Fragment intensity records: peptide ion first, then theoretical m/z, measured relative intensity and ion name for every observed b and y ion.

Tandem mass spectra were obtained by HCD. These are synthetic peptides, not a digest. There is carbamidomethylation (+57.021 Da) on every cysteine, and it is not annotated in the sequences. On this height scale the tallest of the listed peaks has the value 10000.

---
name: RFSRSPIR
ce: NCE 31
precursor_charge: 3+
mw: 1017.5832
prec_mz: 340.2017
productMz: [175.12, 193.13, 274.16, 288.20, 304.18, 317.67, 358.21, 385.26, 391.21, 422.74, 431.75, 472.29]
relInt: [10000, 1899, 2500, 2900, 2400, 1700, 900, 5498, 2000, 1400, 3601, 3301]
label: ["y1", "y3++", "b4++", "y2", "b2", "b5++", "y6++", "y3", "b3", "b7++", "y7++", "y4"]

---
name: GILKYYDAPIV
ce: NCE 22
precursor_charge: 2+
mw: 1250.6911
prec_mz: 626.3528
productMz: [118.09, 171.11, 284.20, 328.22, 399.26, 412.29, 462.74, 511.27, 514.29, 567.81, 575.36, 738.42, 840.41, 853.45, 924.48, 968.51, 1081.59, 1134.62]
relInt: [700, 400, 300, 5400, 600, 200, 2500, 10000, 200, 1500, 200, 400, 100, 600, 9600, 200, 300, 1000]
label: ["y1", "b2", "b3", "y3", "y4", "b4", "b8++", "b9++", "y5", "b10++", "b5", "b6", "y7", "b7", "b8", "y8", "y9", "b10"]

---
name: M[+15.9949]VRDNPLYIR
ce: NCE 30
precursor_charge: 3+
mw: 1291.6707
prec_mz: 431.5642
productMz: [175.12, 226.14, 288.20, 316.64, 331.21, 365.17, 451.27, 518.24, 523.79, 564.35, 573.32, 632.28, 661.40, 842.42]
relInt: [1700, 100, 1100, 1000, 1000, 400, 10000, 400, 300, 2200, 300, 8501, 1100, 100]
label: ["y1", "y3++", "y2", "b5++", "y5++", "b6++", "y3", "b4", "y8++", "y4", "y9++", "b5", "y5", "b7"]